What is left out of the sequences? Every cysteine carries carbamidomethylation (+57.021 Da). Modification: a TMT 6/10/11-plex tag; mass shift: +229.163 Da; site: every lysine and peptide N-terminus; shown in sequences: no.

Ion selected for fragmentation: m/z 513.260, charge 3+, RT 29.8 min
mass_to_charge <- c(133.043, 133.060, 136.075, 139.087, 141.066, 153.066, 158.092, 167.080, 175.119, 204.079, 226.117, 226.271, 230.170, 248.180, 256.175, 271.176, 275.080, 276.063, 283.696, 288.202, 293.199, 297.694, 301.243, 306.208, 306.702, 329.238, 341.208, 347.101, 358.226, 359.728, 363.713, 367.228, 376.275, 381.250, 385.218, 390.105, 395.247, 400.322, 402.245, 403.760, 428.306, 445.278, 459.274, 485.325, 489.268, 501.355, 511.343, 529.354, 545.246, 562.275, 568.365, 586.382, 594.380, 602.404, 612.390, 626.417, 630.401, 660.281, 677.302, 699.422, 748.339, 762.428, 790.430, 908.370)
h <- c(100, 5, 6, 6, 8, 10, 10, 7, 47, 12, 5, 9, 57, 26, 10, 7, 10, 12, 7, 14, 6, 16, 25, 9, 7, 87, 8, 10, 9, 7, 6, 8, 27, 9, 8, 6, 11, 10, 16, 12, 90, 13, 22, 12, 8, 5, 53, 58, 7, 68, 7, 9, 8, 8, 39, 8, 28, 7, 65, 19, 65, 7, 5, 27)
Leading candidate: VVTTCADCNLR
Posterior probability: 99%
Could also be: none in contention
Modifications: only the fixed ones | Theoretical neutral mass: 1536.7591 Da | Explained intensity: 72% | Backbone bonds with an ion: 10 of 10 | Protein: WD repeat-containing protein 76 (WDR76, Q9H967) | Taxon: Homo sapiens | Neutral mass: 1536.758 Da | Order not shown by the fragments: none
Assignments:
133.04 → immonium C(cam)
158.09 → y1-NH3
175.12 → y1
230.17 → intact tag
271.18 → y2-NH3
275.08 → internal CN
276.06 → internal DC
288.20 → y2
301.24 → a1
329.24 → b1
347.10 → internal CAD
385.22 → y3-NH3
390.11 → internal DCN
402.25 → y3
428.31 → b2
501.36 → a3
511.34 → b3-H2O
529.35 → b3
545.25 → y4-NH3
562.28 → y4
602.40 → a4
612.39 → b4-H2O
630.40 → b4
660.28 → y5-NH3
677.30 → y5
748.34 → y6
790.43 → b5
908.37 → y7

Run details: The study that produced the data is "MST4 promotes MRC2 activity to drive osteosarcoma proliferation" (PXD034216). Organism(s): Homo sapiens. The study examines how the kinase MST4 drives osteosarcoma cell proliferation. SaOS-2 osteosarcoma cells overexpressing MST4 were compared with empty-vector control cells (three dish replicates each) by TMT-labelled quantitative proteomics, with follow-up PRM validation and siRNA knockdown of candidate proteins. Conditions of this sample: strain: SaOS-2; material: osteosarcoma cells; tmt mix: MST4 overexpression and empty vector control, three replicates each. The digesting enzyme was trypsin. The instrument in this experiment was Orbitrap Fusion; ions were fragmented by HCD.